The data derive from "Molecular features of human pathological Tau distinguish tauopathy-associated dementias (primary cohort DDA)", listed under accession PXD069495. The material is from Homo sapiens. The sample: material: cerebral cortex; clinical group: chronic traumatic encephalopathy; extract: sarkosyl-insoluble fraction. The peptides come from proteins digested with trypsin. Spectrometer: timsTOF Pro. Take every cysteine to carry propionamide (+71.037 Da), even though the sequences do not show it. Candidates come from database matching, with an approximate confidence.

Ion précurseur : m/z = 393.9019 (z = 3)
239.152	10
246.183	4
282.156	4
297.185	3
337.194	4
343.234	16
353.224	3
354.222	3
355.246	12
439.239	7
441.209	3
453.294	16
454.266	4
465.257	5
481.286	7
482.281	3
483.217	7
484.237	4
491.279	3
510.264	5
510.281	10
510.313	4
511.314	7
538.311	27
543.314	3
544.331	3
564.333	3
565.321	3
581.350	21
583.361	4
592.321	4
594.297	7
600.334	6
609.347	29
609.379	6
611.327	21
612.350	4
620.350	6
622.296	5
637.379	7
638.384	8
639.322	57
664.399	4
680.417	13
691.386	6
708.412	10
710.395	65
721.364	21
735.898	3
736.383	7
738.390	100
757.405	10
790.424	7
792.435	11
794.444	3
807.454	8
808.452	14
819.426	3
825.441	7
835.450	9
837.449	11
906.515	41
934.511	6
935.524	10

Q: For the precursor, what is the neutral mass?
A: The calculation (m/z − 1.00728) × 3 returns 1178.684 Da.

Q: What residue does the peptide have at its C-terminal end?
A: K, lysine.

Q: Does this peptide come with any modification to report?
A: Modifications to report: none.

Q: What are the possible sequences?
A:
1. VVRPQGAEPVK - 99%

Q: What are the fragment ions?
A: y7-H2O 710.395, a9 906.515, y3 343.234, a7 680.417, b3 355.246, b8 837.449, b7 708.412, RPQG internal 439.239, y8 825.441, b6 637.379, VRPQ internal 481.286, PQGAE internal 483.217, y6 600.334, b7-NH3 691.386, b6-NH3 620.350, b9 934.511, y2 246.183, y4-H2O 454.266, y9^2 491.279, y9-H2O^2 482.281, y5 543.314

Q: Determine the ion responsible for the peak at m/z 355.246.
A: m/z 355.246 is identified as b3, representing the first 3 residues (VVR), charge 1+.

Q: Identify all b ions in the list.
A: b3, b6, b7, b8 and b9.

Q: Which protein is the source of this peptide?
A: Calmodulin-regulated spectrin-associated protein 2 (CAMSAP2, Q08AD1), residues 346 to 356.

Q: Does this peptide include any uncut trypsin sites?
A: Missed cleavages: none.